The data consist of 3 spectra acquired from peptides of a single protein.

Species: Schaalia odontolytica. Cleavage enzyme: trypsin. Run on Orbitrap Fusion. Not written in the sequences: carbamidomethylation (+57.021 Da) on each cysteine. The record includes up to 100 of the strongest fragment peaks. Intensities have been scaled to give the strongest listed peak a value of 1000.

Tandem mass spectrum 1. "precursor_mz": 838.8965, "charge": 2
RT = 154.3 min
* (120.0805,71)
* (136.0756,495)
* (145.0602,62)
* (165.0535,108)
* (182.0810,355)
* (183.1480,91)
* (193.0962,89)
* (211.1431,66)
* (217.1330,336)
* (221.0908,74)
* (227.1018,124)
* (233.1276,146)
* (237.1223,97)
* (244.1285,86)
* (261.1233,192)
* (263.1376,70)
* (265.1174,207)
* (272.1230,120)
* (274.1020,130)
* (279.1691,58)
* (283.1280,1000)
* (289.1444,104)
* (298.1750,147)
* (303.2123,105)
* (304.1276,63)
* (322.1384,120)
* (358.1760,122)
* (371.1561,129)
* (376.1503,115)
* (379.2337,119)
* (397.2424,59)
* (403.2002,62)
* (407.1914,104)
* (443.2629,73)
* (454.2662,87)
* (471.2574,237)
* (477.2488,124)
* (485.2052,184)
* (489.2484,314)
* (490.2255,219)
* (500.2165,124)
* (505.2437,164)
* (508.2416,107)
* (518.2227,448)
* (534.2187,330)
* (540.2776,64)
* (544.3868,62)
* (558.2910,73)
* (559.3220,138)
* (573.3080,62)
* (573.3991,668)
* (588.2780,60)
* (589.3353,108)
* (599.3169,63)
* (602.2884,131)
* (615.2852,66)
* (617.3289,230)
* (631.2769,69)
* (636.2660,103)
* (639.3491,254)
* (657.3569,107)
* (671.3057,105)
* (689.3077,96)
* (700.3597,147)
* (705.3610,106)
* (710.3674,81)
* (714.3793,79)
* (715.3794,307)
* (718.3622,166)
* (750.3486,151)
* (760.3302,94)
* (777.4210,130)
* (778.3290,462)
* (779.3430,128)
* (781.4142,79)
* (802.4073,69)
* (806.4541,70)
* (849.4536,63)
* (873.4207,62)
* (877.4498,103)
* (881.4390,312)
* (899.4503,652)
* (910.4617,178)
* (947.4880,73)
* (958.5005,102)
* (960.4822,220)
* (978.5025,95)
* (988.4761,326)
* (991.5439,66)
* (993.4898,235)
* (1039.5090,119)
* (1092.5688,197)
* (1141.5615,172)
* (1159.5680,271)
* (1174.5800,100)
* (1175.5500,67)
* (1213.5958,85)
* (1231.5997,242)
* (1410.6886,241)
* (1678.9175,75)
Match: SGEPFPYPISVGYTY
Estimated probability: 99%
Labelled peaks:
  182.08 y(1)
  283.13 y(2)
  602.29 y(5)
  689.31 y(6)
  802.41 y(7)
  899.45 y(8)
  1159.57 y(10)
  145.06 b(2)
  274.10 b(3)
  371.16 b(4)
  518.22 b(5)
  615.29 b(6)
  778.33 b(7)
  988.48 b(9)
  1174.58 b(11)
  1231.60 b(12)
  265.12 y(2)-H2O
  485.21 y(4)-H2O
  671.31 y(6)-H2O
  881.44 y(8)-H2O
  1141.56 y(10)-H2O
  500.22 b(5)-H2O
  760.33 b(7)-H2O
  1213.60 b(12)-H2O
  490.23 a(5)
  750.35 a(7)
  960.48 a(9)
  244.13 int(SVG)
  298.18 int(PIS)
  304.13 int(GYT-H2O)
  322.14 int(GYT)
  358.18 int(PYP)
  397.24 int(PISV)
  407.19 int(SVGY)
  454.27 int(PISVG)
  471.26 int(PYPI)
  505.24 int(PFPY)
  558.29 int(PYPIS)
  617.33 int(PISVGY)
  657.36 int(PYPISV)
  715.38 int(PFPYPI)
  120.08 imm. F
  136.08 imm. Y

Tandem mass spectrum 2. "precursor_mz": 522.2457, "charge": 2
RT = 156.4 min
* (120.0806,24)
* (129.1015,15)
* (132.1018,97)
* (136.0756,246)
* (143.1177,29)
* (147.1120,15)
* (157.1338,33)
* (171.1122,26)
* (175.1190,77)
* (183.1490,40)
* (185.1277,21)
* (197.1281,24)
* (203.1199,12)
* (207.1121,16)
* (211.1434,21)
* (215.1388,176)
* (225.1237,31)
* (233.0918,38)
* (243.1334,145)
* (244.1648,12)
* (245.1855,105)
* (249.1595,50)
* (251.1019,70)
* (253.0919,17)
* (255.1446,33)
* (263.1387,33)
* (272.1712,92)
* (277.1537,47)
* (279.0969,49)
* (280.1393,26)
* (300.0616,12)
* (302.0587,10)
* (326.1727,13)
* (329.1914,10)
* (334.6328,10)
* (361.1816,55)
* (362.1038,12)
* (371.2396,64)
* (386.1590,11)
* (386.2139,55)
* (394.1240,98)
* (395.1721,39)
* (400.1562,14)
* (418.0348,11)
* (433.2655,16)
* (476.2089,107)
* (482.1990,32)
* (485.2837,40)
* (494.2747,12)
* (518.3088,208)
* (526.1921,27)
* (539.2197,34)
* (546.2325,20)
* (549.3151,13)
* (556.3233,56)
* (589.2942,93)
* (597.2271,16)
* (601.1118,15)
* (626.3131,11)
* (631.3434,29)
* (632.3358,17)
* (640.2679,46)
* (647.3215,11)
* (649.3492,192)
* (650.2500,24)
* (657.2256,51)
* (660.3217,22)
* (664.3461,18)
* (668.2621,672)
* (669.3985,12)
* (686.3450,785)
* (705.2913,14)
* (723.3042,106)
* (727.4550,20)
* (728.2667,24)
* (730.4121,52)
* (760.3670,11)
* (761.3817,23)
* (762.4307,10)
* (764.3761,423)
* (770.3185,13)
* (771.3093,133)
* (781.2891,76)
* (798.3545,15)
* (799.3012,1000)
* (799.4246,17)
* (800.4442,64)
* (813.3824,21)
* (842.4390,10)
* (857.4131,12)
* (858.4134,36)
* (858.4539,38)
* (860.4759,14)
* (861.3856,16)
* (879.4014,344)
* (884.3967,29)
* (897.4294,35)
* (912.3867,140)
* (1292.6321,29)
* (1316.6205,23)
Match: AAHDSGEMIL
Estimated probability: 99%
Labelled peaks:
  132.10 y(1)
  245.19 y(2)
  280.14 b(3)
  482.20 b(5)
  539.22 b(6)
  668.26 b(7)
  334.63 b(7)++
  799.30 b(8)
  400.16 b(8)++
  912.39 b(9)
  650.25 b(7)-H2O
  781.29 b(8)-H2O
  640.27 a(7)
  771.31 a(8)
  884.40 a(9)

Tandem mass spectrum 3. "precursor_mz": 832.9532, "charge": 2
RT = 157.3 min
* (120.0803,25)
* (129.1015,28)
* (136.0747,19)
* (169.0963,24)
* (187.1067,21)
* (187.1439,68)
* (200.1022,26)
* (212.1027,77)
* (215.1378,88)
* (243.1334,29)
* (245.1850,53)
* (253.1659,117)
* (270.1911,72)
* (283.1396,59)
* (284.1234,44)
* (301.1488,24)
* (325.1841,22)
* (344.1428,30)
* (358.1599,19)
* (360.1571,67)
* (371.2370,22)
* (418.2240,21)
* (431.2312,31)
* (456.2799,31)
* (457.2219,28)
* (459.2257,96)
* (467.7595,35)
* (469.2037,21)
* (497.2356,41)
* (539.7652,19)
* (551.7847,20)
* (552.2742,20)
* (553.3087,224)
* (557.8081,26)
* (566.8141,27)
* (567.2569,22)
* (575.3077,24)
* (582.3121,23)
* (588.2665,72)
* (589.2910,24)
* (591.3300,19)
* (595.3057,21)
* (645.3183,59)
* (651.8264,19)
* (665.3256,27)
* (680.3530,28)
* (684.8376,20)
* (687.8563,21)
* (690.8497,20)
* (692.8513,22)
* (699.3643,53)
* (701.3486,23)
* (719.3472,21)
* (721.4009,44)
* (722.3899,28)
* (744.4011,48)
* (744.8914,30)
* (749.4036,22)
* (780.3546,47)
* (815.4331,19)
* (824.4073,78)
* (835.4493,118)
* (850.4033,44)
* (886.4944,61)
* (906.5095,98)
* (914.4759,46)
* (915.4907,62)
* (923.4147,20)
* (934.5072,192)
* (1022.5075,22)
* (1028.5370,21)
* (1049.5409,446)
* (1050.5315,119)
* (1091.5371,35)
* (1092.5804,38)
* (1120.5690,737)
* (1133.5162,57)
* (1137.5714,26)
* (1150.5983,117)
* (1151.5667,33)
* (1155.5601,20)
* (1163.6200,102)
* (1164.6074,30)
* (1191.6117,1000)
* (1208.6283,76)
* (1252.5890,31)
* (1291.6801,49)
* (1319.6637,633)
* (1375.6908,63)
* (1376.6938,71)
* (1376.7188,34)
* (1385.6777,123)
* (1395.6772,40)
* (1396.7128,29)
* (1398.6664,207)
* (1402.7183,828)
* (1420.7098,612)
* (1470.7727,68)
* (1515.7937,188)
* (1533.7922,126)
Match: LRPGEPANVDAAQTLL
Estimated probability: 99%
Labelled peaks:
  245.19 y(2)
  270.19 b(2)
  553.31 b(5)
  721.40 b(7)
  835.45 b(8)
  418.22 b(8)++
  934.51 b(9)
  467.76 b(9)++
  1049.54 b(10)
  1120.57 b(11)
  1191.61 b(12)
  1319.66 b(13)
  1420.71 b(14)
  1533.79 b(15)
  456.28 y(4)-H2O
  253.17 b(2)-NH3
  551.78 b(11)-H2O++
  552.27 b(11)-NH3++
  651.83 b(13)-NH3++
  1402.72 b(14)-H2O
  1515.79 b(15)-H2O
  906.51 a(9)
  1092.58 a(11)
  1163.62 a(12)
  1291.68 a(13)
  169.10 int(PA)
  187.14 int(TL-CO)
  200.10 int(AQ)
  215.14 int(TL)
  283.14 int(PAN)
  284.12 int(PGE)
  301.15 int(AQT)
  497.24 int(PANVD)

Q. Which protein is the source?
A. DNA-directed RNA polymerase subunit beta (rpoB, A0A0V8RY46).

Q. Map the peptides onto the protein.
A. LRPGEPANVDAAQTLL (261-276), AAHDSGEMIL (615-624), SGEPFPYPISVGYTY (996-1010).

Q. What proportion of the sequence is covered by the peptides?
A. The peptides cover 41 of the 1158 residues, i.e. 4%.